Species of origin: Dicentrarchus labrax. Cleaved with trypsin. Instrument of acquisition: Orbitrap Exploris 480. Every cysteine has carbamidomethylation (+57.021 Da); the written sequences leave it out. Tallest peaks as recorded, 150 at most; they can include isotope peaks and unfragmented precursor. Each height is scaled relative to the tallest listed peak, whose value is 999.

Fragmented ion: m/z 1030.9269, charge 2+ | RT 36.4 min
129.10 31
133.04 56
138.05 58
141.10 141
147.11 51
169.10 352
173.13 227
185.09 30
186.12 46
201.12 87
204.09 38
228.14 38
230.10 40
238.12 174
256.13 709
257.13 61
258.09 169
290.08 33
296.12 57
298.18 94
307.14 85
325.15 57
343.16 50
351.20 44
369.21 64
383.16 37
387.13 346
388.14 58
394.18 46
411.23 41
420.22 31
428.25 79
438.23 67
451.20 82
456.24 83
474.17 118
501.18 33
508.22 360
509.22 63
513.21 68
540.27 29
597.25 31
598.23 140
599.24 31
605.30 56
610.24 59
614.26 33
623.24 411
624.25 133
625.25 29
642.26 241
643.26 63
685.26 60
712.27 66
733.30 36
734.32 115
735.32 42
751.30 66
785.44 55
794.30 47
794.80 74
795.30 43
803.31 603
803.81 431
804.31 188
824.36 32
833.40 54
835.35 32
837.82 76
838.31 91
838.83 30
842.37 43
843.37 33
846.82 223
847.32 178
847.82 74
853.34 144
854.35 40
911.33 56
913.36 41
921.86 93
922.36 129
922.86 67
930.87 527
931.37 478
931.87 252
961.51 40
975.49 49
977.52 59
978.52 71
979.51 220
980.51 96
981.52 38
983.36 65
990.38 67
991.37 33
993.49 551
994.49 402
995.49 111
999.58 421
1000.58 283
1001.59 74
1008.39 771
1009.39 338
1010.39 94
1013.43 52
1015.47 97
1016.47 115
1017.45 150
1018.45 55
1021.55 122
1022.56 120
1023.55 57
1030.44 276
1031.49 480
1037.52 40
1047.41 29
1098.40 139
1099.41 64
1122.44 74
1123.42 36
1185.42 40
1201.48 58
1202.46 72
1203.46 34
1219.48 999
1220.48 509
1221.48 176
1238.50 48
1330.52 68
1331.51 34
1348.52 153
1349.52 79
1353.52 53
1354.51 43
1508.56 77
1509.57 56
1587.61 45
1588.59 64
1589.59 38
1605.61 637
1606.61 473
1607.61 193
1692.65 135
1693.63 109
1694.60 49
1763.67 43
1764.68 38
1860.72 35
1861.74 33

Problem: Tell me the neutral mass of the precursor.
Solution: The value is 2059.839 Da, the product of (m/z − 1.00728) and 2.

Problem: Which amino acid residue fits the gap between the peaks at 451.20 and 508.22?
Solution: Delta = 57.02; match: glycine (G) (residue mass 57.02).

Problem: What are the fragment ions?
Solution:
129.10 → y1-H2O
133.04 → immonium C(cam)
141.10 → internal-PA-CO
147.11 → y1
169.10 → internal-PA
173.13 → a2
185.09 → internal-SP
201.12 → b2
230.10 → internal-PC-CO
238.12 → internal-PAS-H2O
256.13 → internal-PAS
257.13 → internal-PAS isotope
258.09 → internal-PC
290.08 → internal-CE
298.18 → b3
307.14 → y2
351.20 → b4-H2O
369.21 → b4
387.13 → internal-PCE
388.14 → internal-PCE isotope
394.18 → y3
428.25 → a5
438.23 → b5-H2O
451.20 → y4
456.24 → b5
474.17 → internal-SPCE
501.18 → internal-CEPN
508.22 → y5
509.22 → y5 isotope
513.21 → internal-PASPC
597.25 → internal-PNPCQ
598.23 → internal-PCEPN
610.24 → y11^2+
623.24 → y6
624.25 → y6 isotope
625.25 → y6 2nd isotope
642.26 → internal-PASPCE
643.26 → internal-PASPCE isotope
712.27 → internal-PNPCQN(deam)
751.30 → y7
794.30 → y14-H2O^2+
794.80 → y14-H2O^2+ isotope
795.30 → y14-H2O^2+ 2nd isotope
803.31 → y14^2+
803.81 → y14^2+ isotope
804.31 → y14^2+ 2nd isotope
824.36 → b8-H2O
837.82 → y15-H2O^2+
838.31 → y15-NH3^2+
842.37 → b8
843.37 → b8 isotope
846.82 → y15^2+
847.32 → y15^2+ isotope
847.82 → y15^2+ 2nd isotope
911.33 → y8
921.86 → y17-H2O^2+
922.36 → y17-NH3^2+
922.86 → y17-NH3^2+ isotope
930.87 → y17^2+
931.37 → y17^2+ isotope
931.87 → y17^2+ 2nd isotope
990.38 → y9-H2O
991.37 → y9-H2O isotope
1008.39 → y9
1009.39 → y9 isotope
1010.39 → y9 2nd isotope
1122.44 → y10
1201.48 → y11-H2O
1202.46 → y11-NH3
1203.46 → y11-NH3 isotope
1219.48 → y11
1220.48 → y11 isotope
1221.48 → y11 2nd isotope
1330.52 → y12-H2O
1331.51 → y12-H2O isotope
1348.52 → y12
1349.52 → y12 isotope
1508.56 → y13
1509.57 → y13 isotope
1605.61 → y14
1606.61 → y14 isotope
1607.61 → y14 2nd isotope
1692.65 → y15
1763.67 → y16
1764.68 → y16 isotope
1860.72 → y17
1861.74 → y17 isotope

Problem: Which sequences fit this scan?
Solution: SLPASPCEPNPCQN(deam)GGSCK, probability 0.99

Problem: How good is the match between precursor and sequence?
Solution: Computed m/z 1030.9272, giving -0.2 ppm error.

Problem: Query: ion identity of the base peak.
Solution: Ion: y11. m/z: 1219.48. Corresponds to the last 11 residues (PNPCQNGGSCK), charge 1+.